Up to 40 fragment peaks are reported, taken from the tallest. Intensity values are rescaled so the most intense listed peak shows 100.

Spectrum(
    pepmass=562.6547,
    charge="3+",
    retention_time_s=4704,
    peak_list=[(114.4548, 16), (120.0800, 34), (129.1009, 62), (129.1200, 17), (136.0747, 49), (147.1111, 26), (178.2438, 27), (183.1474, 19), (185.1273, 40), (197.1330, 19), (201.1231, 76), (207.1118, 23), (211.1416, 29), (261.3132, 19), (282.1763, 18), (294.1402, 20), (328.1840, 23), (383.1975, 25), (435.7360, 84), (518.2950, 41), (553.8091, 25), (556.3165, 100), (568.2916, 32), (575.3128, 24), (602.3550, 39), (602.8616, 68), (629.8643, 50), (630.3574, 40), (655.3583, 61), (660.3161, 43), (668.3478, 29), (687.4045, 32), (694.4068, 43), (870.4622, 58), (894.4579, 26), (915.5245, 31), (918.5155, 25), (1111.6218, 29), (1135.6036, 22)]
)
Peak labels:
ion	m/z
y4	518.30
y5 +H	655.36
y5++	328.18
y7 +FI	915.52
y9 +PV	1111.62
y9++	556.32
y10++ +F	629.86
b5	575.31
b8 +PVF	918.52
Imm-F	120.08
Candidates, best first:
1. DAIKFPVFIHSQKR - 90%
Mods: none | Mass error: +0.6 ppm | Share of listed intensity explained: 29% | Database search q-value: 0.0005

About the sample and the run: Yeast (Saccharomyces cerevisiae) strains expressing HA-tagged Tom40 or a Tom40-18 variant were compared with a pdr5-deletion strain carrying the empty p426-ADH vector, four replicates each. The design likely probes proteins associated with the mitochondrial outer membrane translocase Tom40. Sample details: organism: Saccharomyces cerevisiae. Proteolysis was carried out with trypsin. How were the ions fragmented? By HCD.